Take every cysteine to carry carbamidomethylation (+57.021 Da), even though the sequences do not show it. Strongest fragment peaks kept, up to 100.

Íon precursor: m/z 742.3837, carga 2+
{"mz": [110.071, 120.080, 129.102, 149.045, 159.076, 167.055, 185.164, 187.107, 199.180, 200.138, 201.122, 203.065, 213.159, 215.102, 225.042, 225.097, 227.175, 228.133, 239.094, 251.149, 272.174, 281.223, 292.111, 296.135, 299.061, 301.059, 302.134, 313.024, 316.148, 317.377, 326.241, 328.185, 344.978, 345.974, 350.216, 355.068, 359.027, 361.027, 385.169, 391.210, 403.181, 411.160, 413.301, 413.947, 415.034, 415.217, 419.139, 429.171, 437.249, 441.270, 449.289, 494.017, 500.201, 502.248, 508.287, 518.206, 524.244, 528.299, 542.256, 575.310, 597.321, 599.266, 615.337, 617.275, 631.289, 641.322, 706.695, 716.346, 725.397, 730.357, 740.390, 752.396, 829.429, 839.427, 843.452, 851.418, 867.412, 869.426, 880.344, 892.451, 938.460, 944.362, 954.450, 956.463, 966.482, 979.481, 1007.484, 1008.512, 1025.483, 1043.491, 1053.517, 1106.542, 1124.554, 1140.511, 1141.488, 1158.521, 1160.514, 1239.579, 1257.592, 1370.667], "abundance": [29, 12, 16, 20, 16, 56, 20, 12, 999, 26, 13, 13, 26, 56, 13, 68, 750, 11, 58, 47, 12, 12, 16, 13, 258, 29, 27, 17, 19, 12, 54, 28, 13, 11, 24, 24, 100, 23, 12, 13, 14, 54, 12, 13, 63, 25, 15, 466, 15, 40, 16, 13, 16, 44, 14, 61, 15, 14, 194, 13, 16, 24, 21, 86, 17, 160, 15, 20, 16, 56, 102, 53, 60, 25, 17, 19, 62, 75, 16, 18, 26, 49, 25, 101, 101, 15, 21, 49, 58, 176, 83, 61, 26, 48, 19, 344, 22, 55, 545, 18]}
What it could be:
1. IIVDSSEVVIHSAD - very strong
Modified residues: none | Calculated monoisotopic mass: 1482.7566 Da | Mass error: -2.5 ppm | Cleavages seen: 11 of 13 | Measured neutral mass: 1482.753 Da | Stretches of unproven order: S12-D14
Annotated peaks:
110.071 immonium H
159.076 SA internal
185.164 IV-CO internal
187.107 VD-CO internal
199.180 a2
203.065 DS internal
213.159 IV internal
215.102 VD internal
225.097 HS internal
227.175 b2
251.149 IH internal
292.111 y3
296.135 HSA internal
302.134 VDS internal
316.148 SEV internal
326.241 b3
328.185 IVD internal
350.216 VIH internal
403.181 SSEV internal
411.160 y4-H2O
415.217 IVDS internal
419.139 DSSE internal
429.171 y4
437.249 VIHS internal
441.270 b4
524.244 y5-H2O
528.299 b5
542.256 y5
597.321 b6-H2O
615.337 b6
641.322 y6
740.390 y7
843.452 b8
851.418 y8-H2O
869.426 y8
938.460 y9-H2O
956.463 y9
1025.483 y10-H2O
1043.491 y10
1140.511 y11-H2O
1158.521 y11
1239.579 y12-H2O
1257.592 y12
1370.667 y13

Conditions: The origin of the sample is Homo sapiens. Dissociation method: HCD.